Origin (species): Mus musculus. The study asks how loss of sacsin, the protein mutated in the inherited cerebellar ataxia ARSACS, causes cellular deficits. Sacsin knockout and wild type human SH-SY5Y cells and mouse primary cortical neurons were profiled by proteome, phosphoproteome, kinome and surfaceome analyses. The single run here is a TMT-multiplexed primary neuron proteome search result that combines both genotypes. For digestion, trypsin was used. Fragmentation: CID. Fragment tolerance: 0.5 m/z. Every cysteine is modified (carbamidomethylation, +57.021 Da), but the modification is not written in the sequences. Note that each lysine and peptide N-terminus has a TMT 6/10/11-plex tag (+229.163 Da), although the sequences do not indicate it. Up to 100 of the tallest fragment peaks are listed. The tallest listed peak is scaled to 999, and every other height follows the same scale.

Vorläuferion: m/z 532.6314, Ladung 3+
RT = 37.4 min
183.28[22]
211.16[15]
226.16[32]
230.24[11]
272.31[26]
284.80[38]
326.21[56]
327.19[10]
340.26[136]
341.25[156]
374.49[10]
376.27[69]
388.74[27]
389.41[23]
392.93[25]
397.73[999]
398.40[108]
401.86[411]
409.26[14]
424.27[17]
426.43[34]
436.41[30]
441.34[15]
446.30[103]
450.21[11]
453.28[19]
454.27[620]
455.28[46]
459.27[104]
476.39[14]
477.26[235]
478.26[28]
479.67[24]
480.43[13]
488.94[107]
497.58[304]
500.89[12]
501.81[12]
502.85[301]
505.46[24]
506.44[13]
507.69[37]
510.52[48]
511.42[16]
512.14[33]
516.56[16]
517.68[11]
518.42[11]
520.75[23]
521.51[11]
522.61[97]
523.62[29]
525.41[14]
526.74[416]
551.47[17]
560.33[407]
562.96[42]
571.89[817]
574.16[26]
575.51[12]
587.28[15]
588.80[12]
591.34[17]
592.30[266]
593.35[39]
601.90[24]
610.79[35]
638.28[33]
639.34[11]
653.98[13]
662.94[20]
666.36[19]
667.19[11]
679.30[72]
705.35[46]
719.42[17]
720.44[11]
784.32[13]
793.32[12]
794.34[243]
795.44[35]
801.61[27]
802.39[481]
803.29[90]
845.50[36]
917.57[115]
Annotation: b4²⁺ = 340.26, y1 = 376.27, b5²⁺ = 397.73, y5²⁺ = 401.86, b6²⁺ = 446.30, b2 = 454.27, b2 M+1 = 455.28, y6²⁺ or y2-H2O = 459.27, y2 = 477.26, y2 M+1 = 478.26, b7²⁺ = 502.85, p-H2O³⁺ = 526.74, b8²⁺ = 560.33, y8²⁺ = 571.89, y3 = 592.30, y3 M+1 = 593.35, b9²⁺ = 610.79, b4 = 679.30, y4 = 705.35, b5 = 794.34, b5 M+1 = 795.44, y5 = 802.39, y5 M+1 = 803.29, y6 = 917.57
Interpretation: SHPQDPIDTK (99%)
Explained intensity: 76% | From protein: Glutamine--tRNA ligase (Qars1, Q8BML9) | Protein positions: 96-105 | Protein's organism: Mus musculus